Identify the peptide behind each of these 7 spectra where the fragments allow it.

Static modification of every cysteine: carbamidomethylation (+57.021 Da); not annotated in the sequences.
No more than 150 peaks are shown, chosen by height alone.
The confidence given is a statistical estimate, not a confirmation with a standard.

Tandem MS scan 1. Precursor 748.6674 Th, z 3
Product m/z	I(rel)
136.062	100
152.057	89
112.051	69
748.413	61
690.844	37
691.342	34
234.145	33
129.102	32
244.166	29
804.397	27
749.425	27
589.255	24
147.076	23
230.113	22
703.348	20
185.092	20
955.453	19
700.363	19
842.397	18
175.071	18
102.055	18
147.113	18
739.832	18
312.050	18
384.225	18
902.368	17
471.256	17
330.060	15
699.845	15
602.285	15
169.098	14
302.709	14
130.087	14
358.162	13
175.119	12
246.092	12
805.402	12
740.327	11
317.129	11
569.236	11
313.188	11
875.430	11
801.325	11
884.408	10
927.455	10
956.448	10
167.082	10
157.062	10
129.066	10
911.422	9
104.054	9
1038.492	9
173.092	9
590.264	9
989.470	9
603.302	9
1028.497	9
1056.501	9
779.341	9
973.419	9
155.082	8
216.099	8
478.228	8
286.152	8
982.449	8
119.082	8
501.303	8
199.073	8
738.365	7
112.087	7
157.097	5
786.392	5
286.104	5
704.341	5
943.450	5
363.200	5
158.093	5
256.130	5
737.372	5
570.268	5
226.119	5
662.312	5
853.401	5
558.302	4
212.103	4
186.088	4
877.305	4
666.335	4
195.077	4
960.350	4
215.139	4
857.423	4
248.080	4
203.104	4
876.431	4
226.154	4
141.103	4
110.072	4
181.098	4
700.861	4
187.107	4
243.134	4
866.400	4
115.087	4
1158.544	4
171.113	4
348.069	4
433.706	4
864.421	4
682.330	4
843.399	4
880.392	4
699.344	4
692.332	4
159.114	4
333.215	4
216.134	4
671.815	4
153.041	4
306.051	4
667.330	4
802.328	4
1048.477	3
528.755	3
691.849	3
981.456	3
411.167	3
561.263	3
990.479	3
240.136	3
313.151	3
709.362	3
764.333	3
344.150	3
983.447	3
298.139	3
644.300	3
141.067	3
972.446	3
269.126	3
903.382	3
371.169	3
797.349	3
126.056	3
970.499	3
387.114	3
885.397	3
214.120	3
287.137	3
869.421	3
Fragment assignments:
ion	m/z
y1 +K	147.113
y2 +P	244.166
y3 +S[+79.9663]	411.167
y5 +SA	569.236
y7 +TM	801.325
y8 +T	902.368
y9 +A	973.419
b2 +SS	175.071
b5 +EER	589.255
b8 +PPT	884.408
b9 +A	955.453
b9^2	478.228
b10 +T	1056.501
b10^2	528.755
b13^2 +TNA	671.815
y1-18	129.102
y1-17	130.087
y2-18	226.154
y3-98	313.188
y3-98^2	157.097
y4-98	384.225
y5-98	471.256
y6-98	602.285
y7-98	703.348
y8-98	804.397
y9-98	875.430
y10-98	989.470
y14-98^2	682.330
y17-98^2	857.423
b2-18	157.062
b3-18	286.104
b8-18	866.400
b8-18^2	433.706
b10-18	1038.492
b11-18^2	570.268
a2	147.076
a5	561.263
a9	927.455
a10	1028.497
internal TNA-18	269.126
internal TNA	287.137
imm E	102.055
imm M	104.054
imm R-17	112.087
b5 isotope	590.264
y7 isotope	802.328
y8-98 isotope	805.402
y9-98 isotope	876.431
b9 isotope	956.448
y10-98 isotope	990.479
Leading candidate: SSEERPPTATTNATTMSAS[+79.9663]PK
Probability: 0.98

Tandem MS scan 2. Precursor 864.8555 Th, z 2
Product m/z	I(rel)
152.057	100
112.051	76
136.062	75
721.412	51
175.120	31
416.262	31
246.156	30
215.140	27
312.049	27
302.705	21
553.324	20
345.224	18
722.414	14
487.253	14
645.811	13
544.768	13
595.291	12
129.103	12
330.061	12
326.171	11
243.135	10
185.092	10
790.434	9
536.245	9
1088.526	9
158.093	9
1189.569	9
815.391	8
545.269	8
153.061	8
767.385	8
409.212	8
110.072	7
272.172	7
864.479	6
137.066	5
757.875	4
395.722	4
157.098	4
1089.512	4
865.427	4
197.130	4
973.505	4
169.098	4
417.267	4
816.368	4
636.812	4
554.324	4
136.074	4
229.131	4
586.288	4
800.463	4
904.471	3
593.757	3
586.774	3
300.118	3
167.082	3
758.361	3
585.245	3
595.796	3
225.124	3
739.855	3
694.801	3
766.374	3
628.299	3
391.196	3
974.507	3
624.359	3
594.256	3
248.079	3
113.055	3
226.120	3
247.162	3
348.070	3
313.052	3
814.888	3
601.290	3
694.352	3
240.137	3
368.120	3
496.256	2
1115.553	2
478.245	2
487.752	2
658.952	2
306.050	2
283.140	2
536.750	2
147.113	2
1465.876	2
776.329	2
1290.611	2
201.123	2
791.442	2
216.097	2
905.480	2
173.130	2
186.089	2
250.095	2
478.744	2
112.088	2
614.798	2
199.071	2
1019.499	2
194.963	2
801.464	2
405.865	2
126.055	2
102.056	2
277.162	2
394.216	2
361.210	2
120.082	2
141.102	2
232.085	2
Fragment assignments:
ion	m/z
y1 +R	175.120
y2 +A	246.156
y3 +V	345.224
y4 +A	416.262
y5 +H	553.324
y6 +A	624.359
y7 +P	721.412
y7^2	361.210
b2 +EL	243.135
y1-17	158.093
y2-17	229.131
y8-98	790.434
y8-98^2	395.722
y9-98	904.471
y10-98^2	536.245
y11-98^2	593.757
y13-98^2	694.801
b2-18	225.124
b3-18	326.171
a1	102.056
a2	215.140
imm H	110.072
imm R-17	112.088
y2 isotope	247.162
y4 isotope	417.267
y10-98^2 isotope	536.750
y5 isotope	554.324
y11-98^2 isotope	594.256
y7 isotope	722.414
y8-98 isotope	791.442
y9-98 isotope	905.480
Leading candidate: ELTTDS[+79.9663]NS[+79.9663]PAHAVAR
Probability: 0.70
Other candidates: ELT[+79.9663]TDSNS[+79.9663]PAHAVAR [0.15]; ELTT[+79.9663]DSNS[+79.9663]PAHAVAR [0.10]

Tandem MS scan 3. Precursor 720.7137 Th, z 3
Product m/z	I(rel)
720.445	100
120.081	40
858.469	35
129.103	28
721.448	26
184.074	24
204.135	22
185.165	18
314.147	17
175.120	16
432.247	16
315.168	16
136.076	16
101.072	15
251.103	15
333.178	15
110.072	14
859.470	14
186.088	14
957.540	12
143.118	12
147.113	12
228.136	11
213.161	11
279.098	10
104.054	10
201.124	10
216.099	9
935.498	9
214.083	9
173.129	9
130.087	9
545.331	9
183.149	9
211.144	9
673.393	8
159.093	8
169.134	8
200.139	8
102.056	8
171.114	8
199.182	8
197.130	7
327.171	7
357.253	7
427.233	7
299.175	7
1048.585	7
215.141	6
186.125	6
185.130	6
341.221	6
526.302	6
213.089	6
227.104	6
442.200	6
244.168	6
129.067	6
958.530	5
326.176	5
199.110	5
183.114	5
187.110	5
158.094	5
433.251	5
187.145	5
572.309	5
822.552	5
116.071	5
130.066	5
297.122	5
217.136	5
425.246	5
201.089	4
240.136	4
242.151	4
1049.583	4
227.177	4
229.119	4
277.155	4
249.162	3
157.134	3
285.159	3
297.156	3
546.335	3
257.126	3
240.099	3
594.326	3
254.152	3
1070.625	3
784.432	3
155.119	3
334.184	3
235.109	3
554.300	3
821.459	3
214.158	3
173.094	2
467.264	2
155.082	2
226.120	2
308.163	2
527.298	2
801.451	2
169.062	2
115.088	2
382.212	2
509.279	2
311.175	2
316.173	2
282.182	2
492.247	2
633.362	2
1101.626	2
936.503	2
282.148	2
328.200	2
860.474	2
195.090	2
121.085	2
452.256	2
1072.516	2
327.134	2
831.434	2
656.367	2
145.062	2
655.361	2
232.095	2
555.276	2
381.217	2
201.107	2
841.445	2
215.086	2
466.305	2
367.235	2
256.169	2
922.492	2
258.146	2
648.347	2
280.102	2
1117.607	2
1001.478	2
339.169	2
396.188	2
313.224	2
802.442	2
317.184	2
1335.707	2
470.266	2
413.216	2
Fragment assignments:
ion	m/z
y1 +K	147.113
y2 +G	204.135
y3 +E	333.178
y4 +V	432.247
y5 +I	545.331
y6 +Q	673.393
y7 +Q	801.451
y8 +G	858.469
y9 +V	957.540
y10 +L	1070.625
b2 +GS	145.062
b3 +S	232.095
b6 +INI	572.309
y1-18	129.103
y1-17	130.087
y2-18	186.125
y2-17	187.110
y3-18	315.168
y6-17	656.367
y8-17	841.445
y9-18^2	470.266
y10-17^2	527.298
b3-18	214.083
b4-18	327.171
b6-18	554.300
b6-17	555.276
b10-18	1001.478
b11-18	1072.516
internal VGQ	285.159
internal GQQ	314.147
internal INI	341.221
internal VGQQ	413.216
internal GQQI	427.233
imm Q	101.072
imm E	102.056
imm M	104.054
b3-18 isotope	215.086
y3-18 isotope	316.173
y3 isotope	334.184
y4 isotope	433.251
y5 isotope	546.335
y8 isotope	859.470
y8 2nd isotope	860.474
Leading candidate: GSSINISQMTALVGQQIVEGK
Probability: 0.99

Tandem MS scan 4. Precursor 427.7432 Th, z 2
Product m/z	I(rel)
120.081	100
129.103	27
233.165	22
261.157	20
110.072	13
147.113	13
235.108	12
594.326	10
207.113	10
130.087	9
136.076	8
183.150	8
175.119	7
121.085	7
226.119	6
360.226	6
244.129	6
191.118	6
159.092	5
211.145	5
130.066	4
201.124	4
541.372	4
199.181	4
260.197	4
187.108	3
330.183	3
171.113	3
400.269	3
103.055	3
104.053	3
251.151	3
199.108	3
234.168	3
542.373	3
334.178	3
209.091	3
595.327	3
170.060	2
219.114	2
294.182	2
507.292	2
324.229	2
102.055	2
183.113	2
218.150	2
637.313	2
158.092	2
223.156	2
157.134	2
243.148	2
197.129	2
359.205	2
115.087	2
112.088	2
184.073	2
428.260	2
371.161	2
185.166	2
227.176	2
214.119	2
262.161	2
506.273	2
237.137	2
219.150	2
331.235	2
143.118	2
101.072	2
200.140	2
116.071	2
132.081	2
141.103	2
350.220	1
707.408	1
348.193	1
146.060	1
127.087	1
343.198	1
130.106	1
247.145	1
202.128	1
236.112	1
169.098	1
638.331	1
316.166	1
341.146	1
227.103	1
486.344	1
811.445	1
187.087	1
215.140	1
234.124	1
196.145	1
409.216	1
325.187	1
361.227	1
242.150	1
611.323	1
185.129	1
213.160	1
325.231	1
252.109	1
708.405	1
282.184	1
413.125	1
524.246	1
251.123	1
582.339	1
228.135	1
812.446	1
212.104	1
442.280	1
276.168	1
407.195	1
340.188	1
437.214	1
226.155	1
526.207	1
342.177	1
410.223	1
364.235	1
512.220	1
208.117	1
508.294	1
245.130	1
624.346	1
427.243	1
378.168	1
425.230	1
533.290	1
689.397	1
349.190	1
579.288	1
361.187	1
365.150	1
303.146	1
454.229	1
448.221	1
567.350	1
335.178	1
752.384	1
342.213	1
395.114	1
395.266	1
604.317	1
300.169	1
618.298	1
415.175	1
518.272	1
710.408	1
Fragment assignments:
ion	m/z
y1 +K	147.113
y3 +VN	360.226
y4 +F	507.292
y6 +LS	707.408
b2 +FL	261.157
b3 +S	348.193
b5 +FV	594.326
y1-18	129.103
y1-17	130.087
y2-17	244.129
y3-18	342.213
y3-17	343.198
y6-18	689.397
b2-18	243.148
b3-18	330.183
a2	233.165
internal LS-18	183.113
internal LS	201.124
internal SF-28	207.113
internal VN	214.119
internal FV-28	219.150
internal SF	235.108
internal FV	247.145
internal SFV-18	316.166
internal SFV	334.178
internal FVN	361.187
internal SFVN	448.221
imm F	120.081
imm F isotope	121.085
y1-18 isotope	130.106
internal LS isotope	202.128
internal SF-28 isotope	208.117
a2 isotope	234.168
internal SF isotope	236.112
y2-17 isotope	245.130
b2 isotope	262.161
internal SFV isotope	335.178
y3 isotope	361.227
y4 isotope	508.294
b5 isotope	595.327
y6 isotope	708.405
Leading candidate: FLSFVNK
Probability: 0.99

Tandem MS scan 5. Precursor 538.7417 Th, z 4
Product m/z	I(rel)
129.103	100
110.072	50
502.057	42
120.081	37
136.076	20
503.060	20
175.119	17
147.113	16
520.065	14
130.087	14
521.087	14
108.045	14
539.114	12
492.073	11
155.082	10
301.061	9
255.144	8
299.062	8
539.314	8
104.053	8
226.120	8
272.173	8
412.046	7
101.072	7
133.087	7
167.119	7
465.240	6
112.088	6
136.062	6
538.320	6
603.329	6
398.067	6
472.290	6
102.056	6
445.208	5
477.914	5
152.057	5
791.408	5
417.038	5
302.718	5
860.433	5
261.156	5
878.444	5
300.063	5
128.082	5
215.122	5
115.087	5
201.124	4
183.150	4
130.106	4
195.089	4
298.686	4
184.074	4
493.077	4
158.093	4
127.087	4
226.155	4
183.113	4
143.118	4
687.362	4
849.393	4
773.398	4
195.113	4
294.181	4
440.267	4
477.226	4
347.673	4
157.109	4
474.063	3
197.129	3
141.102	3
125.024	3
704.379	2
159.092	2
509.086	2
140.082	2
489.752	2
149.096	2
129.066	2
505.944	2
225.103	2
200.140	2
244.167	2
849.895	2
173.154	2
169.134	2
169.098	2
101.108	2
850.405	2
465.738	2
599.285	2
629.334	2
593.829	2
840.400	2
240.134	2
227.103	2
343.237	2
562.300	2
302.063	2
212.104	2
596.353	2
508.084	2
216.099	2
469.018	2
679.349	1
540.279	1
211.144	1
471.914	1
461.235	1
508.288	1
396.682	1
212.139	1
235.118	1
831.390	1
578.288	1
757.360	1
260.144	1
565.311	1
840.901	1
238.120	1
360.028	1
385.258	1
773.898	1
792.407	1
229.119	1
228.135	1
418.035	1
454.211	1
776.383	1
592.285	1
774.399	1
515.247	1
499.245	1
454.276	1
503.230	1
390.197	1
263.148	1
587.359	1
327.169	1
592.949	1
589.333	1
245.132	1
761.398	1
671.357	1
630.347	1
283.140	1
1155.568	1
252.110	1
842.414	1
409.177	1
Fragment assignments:
ion	m/z
y1 +R	175.119
y2 +P	272.173
y3 +L	385.258
y4 +S	472.290
y5 +M	603.329
y6 +T	704.379
y7 +S	791.408
y8 +S	878.444
b2 +KM	260.144
y1-18	157.109
y1-17	158.093
y2-17	255.144
y4-18	454.276
y4-17^2	228.135
y7-18	773.398
y8-18	860.433
y9-18^2	499.245
y11-18	1155.568
y11-18^2	578.288
a1	101.108
internal PGA	226.120
internal GGH	252.110
internal PGAG	283.140
internal PGAGGH	477.226
imm M	104.053
imm H	110.072
imm R-17	112.088
imm Y	136.076
y7-18 isotope	774.399
y7 isotope	792.407
Leading candidate: KMPGAGGHY[+79.9663]SAHSSTMSLPR
Probability: 0.55
Other candidates: KMPGAGGHYS[+79.9663]AHSSTMSLPR [0.35]; another sequence or form [0.10]

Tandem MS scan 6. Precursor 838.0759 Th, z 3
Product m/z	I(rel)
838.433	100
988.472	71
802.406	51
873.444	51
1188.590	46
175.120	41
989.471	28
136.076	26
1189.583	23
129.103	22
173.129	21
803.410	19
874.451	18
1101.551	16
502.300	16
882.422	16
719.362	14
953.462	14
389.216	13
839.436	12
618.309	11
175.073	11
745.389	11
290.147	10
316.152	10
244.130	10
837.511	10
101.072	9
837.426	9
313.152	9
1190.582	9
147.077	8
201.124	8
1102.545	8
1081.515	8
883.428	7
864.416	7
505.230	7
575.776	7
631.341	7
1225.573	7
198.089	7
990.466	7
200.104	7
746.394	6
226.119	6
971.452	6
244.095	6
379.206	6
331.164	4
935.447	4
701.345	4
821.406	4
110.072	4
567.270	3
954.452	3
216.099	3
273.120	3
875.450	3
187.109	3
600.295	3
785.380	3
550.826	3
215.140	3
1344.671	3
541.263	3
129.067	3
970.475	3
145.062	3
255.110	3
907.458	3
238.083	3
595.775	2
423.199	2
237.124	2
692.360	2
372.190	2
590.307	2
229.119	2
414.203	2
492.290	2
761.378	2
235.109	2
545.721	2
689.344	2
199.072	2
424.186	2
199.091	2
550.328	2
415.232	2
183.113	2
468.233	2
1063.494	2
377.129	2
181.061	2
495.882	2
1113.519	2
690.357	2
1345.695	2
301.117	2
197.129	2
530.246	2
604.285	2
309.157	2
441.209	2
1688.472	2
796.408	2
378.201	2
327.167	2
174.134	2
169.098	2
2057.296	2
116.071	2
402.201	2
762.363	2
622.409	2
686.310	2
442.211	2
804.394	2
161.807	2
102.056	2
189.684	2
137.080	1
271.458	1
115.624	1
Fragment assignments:
ion	m/z
y1 +R	175.120
y2 +D	290.147
y3 +V	389.216
y4 +L	502.300
y5 +E	631.341
y6 +N	745.389
y7 +G	802.406
y8 +A	873.444
y9 +D	988.472
y10 +I	1101.551
y11 +S	1188.590
y13 +GV	1344.671
b2 +SS	175.073
b4 +SD	377.129
b5 +K	505.230
b6 +L	618.309
b7 +T	719.362
b8 +Y	882.422
b9 +A	953.462
b10 +Q	1081.515
b10^2	541.263
b12 +SG	1225.573
y2-17	273.120
y3-17	372.190
y7-17	785.380
y9-18	970.475
y9-17	971.452
b3-18	244.095
b6-18	600.295
b7-18	701.345
b8-18	864.416
b9-18	935.447
b9-18^2	468.233
b10-18	1063.494
b11-18^2	575.776
b12-18^2	604.285
a2	147.077
internal AG	129.067
internal SG	145.062
internal VS-18	169.098
internal SI-28	173.129
internal SI-18	183.113
internal VS	187.109
internal LT-18	197.129
internal QS-18	198.089
internal AQ	200.104
internal SI	201.124
internal LT	215.140
internal QS	216.099
internal ID	229.119
internal YA	235.109
internal DK	244.130
internal GNE	301.117
internal SDK-18	313.152
internal SID	316.152
internal SDK	331.164
internal LTY	378.201
imm Q	101.072
imm E	102.056
imm Y	136.076
imm Y isotope	137.080
internal SI-28 isotope	174.134
internal QS-18 isotope	199.091
y6 isotope	746.394
y7 isotope	803.410
y8 isotope	874.451
y8 2nd isotope	875.450
b8 isotope	883.428
y9 isotope	989.471
y9 2nd isotope	990.466
y10 isotope	1102.545
y11 isotope	1189.583
y11 2nd isotope	1190.582
Leading candidate: SSSDKLTYAQSGVSIDAGNELVDR
Probability: 0.99

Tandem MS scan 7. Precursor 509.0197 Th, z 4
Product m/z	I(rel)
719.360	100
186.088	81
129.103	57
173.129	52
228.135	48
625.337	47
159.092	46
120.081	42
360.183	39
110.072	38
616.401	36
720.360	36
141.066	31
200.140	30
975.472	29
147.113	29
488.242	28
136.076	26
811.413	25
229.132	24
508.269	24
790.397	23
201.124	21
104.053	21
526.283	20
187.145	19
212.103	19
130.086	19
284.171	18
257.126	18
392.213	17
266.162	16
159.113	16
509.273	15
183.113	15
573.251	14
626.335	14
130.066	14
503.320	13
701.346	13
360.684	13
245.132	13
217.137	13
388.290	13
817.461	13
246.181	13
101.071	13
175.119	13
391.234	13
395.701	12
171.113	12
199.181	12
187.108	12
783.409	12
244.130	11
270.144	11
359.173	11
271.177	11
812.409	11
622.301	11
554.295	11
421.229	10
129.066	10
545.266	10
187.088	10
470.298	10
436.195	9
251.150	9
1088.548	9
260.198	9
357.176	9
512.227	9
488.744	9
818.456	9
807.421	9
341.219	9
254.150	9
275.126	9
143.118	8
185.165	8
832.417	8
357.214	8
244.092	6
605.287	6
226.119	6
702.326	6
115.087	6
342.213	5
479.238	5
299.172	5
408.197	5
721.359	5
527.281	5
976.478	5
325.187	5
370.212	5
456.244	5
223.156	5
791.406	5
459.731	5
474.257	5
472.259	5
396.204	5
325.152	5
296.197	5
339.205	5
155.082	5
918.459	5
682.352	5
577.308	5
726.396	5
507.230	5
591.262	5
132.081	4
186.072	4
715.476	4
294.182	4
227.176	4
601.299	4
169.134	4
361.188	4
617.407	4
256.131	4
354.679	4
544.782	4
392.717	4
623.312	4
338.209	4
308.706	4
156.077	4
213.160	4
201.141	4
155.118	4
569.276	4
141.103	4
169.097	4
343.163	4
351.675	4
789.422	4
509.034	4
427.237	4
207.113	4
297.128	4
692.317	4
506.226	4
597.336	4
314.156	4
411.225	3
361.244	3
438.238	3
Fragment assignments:
ion	m/z
y1 +K	147.113
y2 +H	284.171
y3 +H	421.229
y5 +NS	622.301
y6 +P	719.360
y6^2	360.183
y7 +A	790.397
y7^2	395.701
y9 +GA	918.459
y9^2	459.731
y10 +G	975.472
y10^2	488.242
y11 +L	1088.548
y11^2	544.782
b2 +VS	187.108
b5 +SSI	474.257
b8 +MLN	832.417
y1-18	129.103
y1-17	130.086
y2-18	266.162
y6-18	701.346
y6-17	702.326
y6-17^2	351.675
y10-18^2	479.238
b2-18	169.097
b3-18	256.131
b4-18	343.163
b5-18	456.244
a2	159.113
internal GGA	186.088
internal LGG	228.135
internal GGAA	257.126
internal LGGA	299.172
internal LNI	341.219
internal MLN	359.173
internal PNSH	436.195
internal IMLN	472.259
internal PNSHH	573.251
imm M	104.053
imm H	110.072
y6^2 isotope	360.684
y6^2 2nd isotope	361.188
y7^2 isotope	396.204
y10^2 isotope	488.744
y6 isotope	720.360
y6 2nd isotope	721.359
y7 isotope	791.406
y10 isotope	976.478
Leading candidate: VSSSIMLNILGGAAPNSHHK
Probability: 0.99

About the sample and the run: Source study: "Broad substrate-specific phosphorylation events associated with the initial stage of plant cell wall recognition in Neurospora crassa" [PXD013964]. The sample originates from Neurospora crassa. Peptides were generated by digestion with trypsin. Instrument = Q Exactive.